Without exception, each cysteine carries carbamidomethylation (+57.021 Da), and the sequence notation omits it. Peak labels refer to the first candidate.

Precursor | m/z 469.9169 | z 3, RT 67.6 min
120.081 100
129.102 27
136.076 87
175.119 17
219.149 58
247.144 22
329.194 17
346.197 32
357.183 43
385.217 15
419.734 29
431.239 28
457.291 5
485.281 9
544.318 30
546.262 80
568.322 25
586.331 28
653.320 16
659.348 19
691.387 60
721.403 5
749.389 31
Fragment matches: y1 = 175.119; y4 = 431.239; y5 = 546.262; y6 = 659.348; b3 = 329.194; b5 = 485.281; b6 = 586.331; b7 = 749.389; b6-H2O = 568.322; a5 = 457.291; a7 = 721.403; imm. Y = 136.076
Proposed peptide: RATGVTYIDAQGR [0.99]
Elemental formula: C59H98N20O20
Calculated mass: 1406.7266 Da
Mass error: +1.6 ppm
Bonds covered: 7 of 12
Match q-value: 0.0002
Protein: Gluconate 2-dehydrogenase flavoprotein subunit (PP_3383, Q88HH5)
Location: 291-303
Species: Pseudomonas putida
Residues whose order the peaks leave open: R1-T3, G4-V5, A10-G12

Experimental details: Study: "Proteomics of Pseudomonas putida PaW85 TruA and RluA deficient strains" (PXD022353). Biological source: Pseudomonas putida KT2440. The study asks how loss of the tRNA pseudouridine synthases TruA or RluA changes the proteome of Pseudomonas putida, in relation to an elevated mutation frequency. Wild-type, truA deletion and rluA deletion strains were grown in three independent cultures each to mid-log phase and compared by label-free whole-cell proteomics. Enzymatic digestion was performed using trypsin. Mass spectrometer: LTQ Orbitrap XL.